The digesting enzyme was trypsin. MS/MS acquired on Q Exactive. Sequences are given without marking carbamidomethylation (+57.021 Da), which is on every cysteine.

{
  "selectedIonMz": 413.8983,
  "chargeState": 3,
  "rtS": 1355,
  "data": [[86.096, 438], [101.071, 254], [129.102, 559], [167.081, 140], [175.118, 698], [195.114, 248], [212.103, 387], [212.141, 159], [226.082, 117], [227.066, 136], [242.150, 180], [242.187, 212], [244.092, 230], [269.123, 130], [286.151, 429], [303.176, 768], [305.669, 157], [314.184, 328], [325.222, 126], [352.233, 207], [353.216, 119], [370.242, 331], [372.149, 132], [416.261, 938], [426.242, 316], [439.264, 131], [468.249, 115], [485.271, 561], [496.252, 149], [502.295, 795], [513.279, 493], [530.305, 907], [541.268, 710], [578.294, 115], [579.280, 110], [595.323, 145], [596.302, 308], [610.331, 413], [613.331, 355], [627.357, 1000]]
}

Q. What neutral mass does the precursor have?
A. 1238.673 Da, where the mass equals 3 times (m/z − 1.00728).

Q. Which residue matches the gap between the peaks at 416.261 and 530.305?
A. Here the gap is 114.044, a match for asparagine (N) with its residue mass of 114.043.

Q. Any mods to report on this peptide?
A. No, none to report.

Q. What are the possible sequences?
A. KLQDQPNIQR
Est. probability: 99%
Could also be: none

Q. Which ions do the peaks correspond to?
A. 86.10 is imm. L/I; 101.07 is imm. Q; 175.12 is y1; 212.10 is int PN; 242.15 is int LQ; 242.19 is b2; 244.09 is int QD; 286.15 is y2-NH3; 303.18 is y2; 305.67 is y5-NH3²⁺; 314.18 is y5²⁺; 352.23 is b3-H2O; 353.22 is b3-NH3; 370.24 is b3; 372.15 is int QDQ; 416.26 is y3; 468.25 is b4-NH3; 485.27 is b4; 513.28 is y4-NH3; 530.31 is y4; 595.32 is b5-H2O; 596.30 is b5-NH3; 610.33 is y5-NH3; 613.33 is b5; 627.36 is y5

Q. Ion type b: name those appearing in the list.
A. b2, b3, b4 and b5.

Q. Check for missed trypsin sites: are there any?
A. 1 missed: after K1.